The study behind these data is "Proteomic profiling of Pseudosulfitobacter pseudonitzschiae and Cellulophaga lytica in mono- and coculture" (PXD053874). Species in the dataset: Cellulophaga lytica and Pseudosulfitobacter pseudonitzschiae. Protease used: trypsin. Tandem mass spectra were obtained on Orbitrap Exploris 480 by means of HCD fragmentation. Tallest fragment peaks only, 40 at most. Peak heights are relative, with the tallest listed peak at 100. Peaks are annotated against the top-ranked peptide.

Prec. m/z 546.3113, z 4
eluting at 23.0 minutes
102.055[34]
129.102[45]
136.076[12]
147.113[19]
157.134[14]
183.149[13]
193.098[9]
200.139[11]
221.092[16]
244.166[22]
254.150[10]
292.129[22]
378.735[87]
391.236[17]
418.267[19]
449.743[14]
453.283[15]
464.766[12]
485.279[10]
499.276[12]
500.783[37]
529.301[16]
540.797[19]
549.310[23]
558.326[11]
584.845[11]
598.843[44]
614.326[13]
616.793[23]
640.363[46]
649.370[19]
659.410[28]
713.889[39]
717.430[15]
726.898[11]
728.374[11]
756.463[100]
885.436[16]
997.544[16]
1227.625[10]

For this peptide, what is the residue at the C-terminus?
Residue: lysine (K).

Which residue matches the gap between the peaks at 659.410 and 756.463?
The gap equals 97.053 and corresponds to proline (P), which has a residue mass of 97.053.

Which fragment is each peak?
| m/z | ion |
|---|---|
| 147.113 | y1 |
| 418.267 | y4 |
| 659.410 | y6 |
| 756.463 | y7 |
| 378.735 | y7²⁺ |
| 200.139 | b2 |
| 453.283 | b5 |
| 500.783 | b9²⁺ |
| 549.310 | b10²⁺ |
| 598.843 | b11²⁺ |
| 649.370 | b12²⁺ |
| 713.889 | b13²⁺ |
| 129.102 | y1-H2O |
| 529.301 | y5-NH3 |
| 540.797 | b10-NH3²⁺ |
| 640.363 | b12-H2O²⁺ |
| 254.150 | int(PGV) |
| 102.055 | immonium E |
| 136.076 | immonium Y |

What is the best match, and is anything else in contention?
1. KAPGVVYREPVTEPLQTGIK, secure, 99%

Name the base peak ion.
Peak m/z 756.463 -> y7: the last 7 residues (PLQTGIK), charge 1+.

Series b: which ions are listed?
b2, b5, b9, b10, b11, b12 and b13.

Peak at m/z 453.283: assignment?
m/z 453.283 is b5: the first 5 residues (KAPGV), charge 1+.

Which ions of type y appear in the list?
y1, y4, y6 and y7.